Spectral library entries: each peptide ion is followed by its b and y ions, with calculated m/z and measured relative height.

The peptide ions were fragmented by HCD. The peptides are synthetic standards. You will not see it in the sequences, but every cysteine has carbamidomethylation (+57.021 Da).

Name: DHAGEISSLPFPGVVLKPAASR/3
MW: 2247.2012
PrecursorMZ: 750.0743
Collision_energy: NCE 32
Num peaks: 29
127.05 9 b2(2+)
175.12 46 y1
253.09 49 b2
262.15 5 y2
324.13 56 b3
381.15 6 b4
501.28 100 y5
504.24 8 b10(2+)
510.19 34 b5
547.84 35 y11(2+)
623.28 47 b6
629.37 14 y6
669.90 43 y13(2+)
710.31 8 b7
726.44 10 y14(2+)
742.46 41 y7
753.88 4 b15(2+)
769.96 19 y15(2+)
797.34 23 b8
810.43 8 b16(2+)
813.47 3 y16(2+)
841.53 20 y8
910.43 44 b9
940.59 12 y9
958.52 7 b19(2+)
998.56 36 y20(2+)
1007.48 5 b10
1094.67 28 y11
1154.55 46 b11

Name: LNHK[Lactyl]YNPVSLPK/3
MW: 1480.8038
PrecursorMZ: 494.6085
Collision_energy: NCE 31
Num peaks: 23
147.11 77 y1
228.13 13 b2
244.17 100 y2
320.71 52 y6(2+)
357.25 8 y3
364.69 10 b5(2+)
365.19 25 b3
421.71 21 b6(2+)
444.28 61 y4
459.26 11 y8(2+)
470.24 24 b7(2+)
519.77 1 b8(2+)
543.35 24 y5
565.31 25 b4
619.83 6 b10(2+)
627.85 16 y10(2+)
640.40 49 y6
668.36 3 b11(2+)
684.87 7 y11(2+)
728.37 51 b5
754.45 7 y7
842.42 38 b6
917.51 3 y8

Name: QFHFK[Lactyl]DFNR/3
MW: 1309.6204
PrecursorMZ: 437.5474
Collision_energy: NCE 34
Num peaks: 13
175.12 94 y1
218.62 4 y3(2+)
289.16 45 y2
376.19 4 y5(2+)
413.19 4 b3
436.23 100 y3
438.21 24 b6(2+)
518.25 9 y7(2+)
551.26 88 y4
560.26 44 b4
751.37 31 y5
760.38 9 b5
898.44 38 y6

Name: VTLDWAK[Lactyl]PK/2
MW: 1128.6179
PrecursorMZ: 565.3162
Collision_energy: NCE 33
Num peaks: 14
147.11 13 y1
201.12 61 b2
244.17 78 y2
314.21 3 b3
351.20 2 y5(2+)
429.23 11 b4
444.28 42 y3
515.32 37 y4
615.31 2 b5
686.35 14 b6
701.40 64 y5
816.43 100 y6
929.51 75 y7
1030.56 37 y8

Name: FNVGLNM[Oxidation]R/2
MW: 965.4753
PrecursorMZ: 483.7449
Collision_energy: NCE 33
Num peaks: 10
175.12 23 y1
262.12 100 b2
322.15 3 y2
353.19 2 y6(2+)
361.19 4 b3
436.20 20 y3
549.28 16 y4
606.30 84 y5
705.37 39 y6
819.41 9 y7

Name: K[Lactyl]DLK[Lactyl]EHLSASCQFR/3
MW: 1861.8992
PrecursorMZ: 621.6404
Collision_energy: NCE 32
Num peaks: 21
175.12 74 y1
315.18 16 b4(2+)
316.15 100 b2
322.19 8 y2
384.68 2 y6(2+)
429.23 42 b3
448.23 66 b6(2+)
450.25 10 y3
504.77 27 b7(2+)
548.29 10 b8(2+)
583.81 11 b9(2+)
610.28 66 y4
707.34 2 b11(2+)
758.39 10 b5
774.39 2 y12(2+)
831.90 3 y13(2+)
844.90 3 b13(2+)
895.45 26 b6
1105.52 1 y9
1166.61 1 b9
1253.64 1 b10

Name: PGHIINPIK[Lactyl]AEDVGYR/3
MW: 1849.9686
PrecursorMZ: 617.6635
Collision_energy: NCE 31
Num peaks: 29
175.12 26 y1
247.64 2 y4(2+)
292.14 20 b3
316.68 17 b6(2+)
338.18 3 y2
365.21 57 b7(2+)
395.20 13 y3
405.19 1 y7(2+)
405.22 19 b4
494.27 25 y4
505.25 10 y8(2+)
518.31 14 b5
521.81 7 b9(2+)
557.32 8 b10(2+)
561.79 2 y9(2+)
609.30 18 y5
632.35 54 b6
679.36 1 b12(2+)
729.40 8 b7
738.34 34 y6
809.38 73 y7
842.49 14 b8
848.95 3 y14(2+)
877.47 1 y15(2+)
1009.49 100 y8
1042.60 2 b9
1113.64 1 b10
1122.58 2 y9
1219.63 1 y10

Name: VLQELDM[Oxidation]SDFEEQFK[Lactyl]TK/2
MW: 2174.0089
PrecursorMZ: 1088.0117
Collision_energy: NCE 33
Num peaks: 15
147.11 43 y1
213.16 39 b2
248.16 63 y2
341.22 76 b3
448.28 100 y3
470.26 50 b4
595.34 82 y4
723.40 41 y5
852.45 56 y6
981.49 34 y7
1128.56 44 y8
1243.58 49 y9
1330.62 67 y10
1477.65 18 y11
1592.68 21 y12

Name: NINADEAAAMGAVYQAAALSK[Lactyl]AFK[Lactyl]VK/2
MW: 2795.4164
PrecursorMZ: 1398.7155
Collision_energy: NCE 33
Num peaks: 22
147.11 17 y1
228.13 80 b2
246.18 23 y2
342.18 53 b3
413.21 44 b4
446.30 65 y3
528.24 21 b5
593.37 72 y4
657.28 22 b6
664.40 60 y5
728.32 28 b7
799.36 37 b8
864.52 53 y6
870.40 23 b9
951.55 100 y7
1064.64 40 y8
1135.67 56 y9
1206.71 40 y10
1277.75 49 y11
1405.80 23 y12
1568.87 44 y13
1796.00 35 y16

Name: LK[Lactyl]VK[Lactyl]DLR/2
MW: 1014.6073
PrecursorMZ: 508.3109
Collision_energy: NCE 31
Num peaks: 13
175.12 25 y1
288.20 63 y2
302.18 1 y4(2+)
314.21 43 b2
351.71 3 y5(2+)
364.71 1 b5(2+)
403.23 10 y3
413.28 9 b3
451.77 9 y6(2+)
603.35 33 y4
702.41 100 y5
728.42 4 b5
902.53 23 y6

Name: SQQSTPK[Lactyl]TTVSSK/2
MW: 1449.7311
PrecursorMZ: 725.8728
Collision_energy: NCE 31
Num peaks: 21
147.11 43 y1
216.10 85 b2
234.14 7 y2
321.18 20 y3
344.16 32 b3
411.73 1 y7(2+)
420.25 10 y4
431.19 7 b4
460.26 18 y8(2+)
510.78 3 y9(2+)
521.29 8 y5
532.24 3 b5
554.30 1 y10(2+)
618.33 4 y11(2+)
622.34 17 y6
682.36 13 y12(2+)
822.46 5 y7
919.51 100 y8
1020.56 13 y9
1107.59 30 y10
1235.65 16 y11

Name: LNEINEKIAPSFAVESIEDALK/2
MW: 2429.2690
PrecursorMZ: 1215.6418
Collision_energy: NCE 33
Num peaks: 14
147.11 4 y1
228.13 11 b2
260.20 2 y2
357.18 3 b3
713.35 3 b6
795.42 10 y15(2+)
841.44 100 b7
954.53 52 b8
1025.56 34 b9
1405.72 83 y13
1476.76 86 y14
1526.82 68 b14
1589.84 45 y15
1742.90 4 b16